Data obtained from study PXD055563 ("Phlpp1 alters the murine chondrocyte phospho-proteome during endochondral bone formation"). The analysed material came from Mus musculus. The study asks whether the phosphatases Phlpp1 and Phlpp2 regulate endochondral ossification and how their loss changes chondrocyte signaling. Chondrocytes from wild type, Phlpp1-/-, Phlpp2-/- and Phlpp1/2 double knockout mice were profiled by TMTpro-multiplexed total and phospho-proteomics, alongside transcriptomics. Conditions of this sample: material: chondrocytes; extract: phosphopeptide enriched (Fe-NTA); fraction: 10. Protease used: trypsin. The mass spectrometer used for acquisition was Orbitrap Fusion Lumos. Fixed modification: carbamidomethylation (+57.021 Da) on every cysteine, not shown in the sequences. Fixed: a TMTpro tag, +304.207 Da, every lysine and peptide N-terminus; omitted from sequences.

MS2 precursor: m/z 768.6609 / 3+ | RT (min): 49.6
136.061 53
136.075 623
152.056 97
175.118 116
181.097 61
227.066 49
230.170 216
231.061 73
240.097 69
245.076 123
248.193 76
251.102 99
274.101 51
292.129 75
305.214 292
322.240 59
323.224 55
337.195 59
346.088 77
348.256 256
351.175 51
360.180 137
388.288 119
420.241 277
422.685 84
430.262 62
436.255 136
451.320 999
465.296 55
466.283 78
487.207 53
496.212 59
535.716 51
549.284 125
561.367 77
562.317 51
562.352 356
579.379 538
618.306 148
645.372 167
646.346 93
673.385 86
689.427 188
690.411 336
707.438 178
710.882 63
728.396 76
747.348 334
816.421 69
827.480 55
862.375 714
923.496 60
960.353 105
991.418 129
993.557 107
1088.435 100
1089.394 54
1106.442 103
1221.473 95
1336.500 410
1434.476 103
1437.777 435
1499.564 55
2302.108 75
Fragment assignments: Y immonium = 136.075, int ED-H2O = 227.066, int DD = 231.061, int ED = 245.076, int YQ = 292.129, tag ion = 305.214, int DDD = 346.088, b1 = 420.241, y1 = 451.320, b2 = 549.284, y2-H2O = 561.367, y2-NH3 = 562.352, y2 = 579.379, b3-H3PO4 = 618.306, y3-H2O = 689.427, y3-NH3 = 690.411, y3 = 707.438, b4-H3PO4 = 747.348, b5-H3PO4 = 862.375, b5 = 960.353, b6-H3PO4 = 991.418, b6 = 1089.394, b7-H3PO4 = 1106.442, b8-H3PO4 = 1221.473, b9-H3PO4 = 1336.500, b9 = 1434.476, b10-H3PO4 = 1499.564
Possible peptides:
* DES[+79.9663]EDEDDDYQQK - 99%
Modifications: phosphorylation on S3 | Molecular formula: C79[13C]14H141N18[15N]4O43P | Monoisotopic mass: 2302.9612 Da | Matched intensity: 65% | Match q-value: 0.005 | Species: Mus musculus | Order not shown by the fragments: S3-D5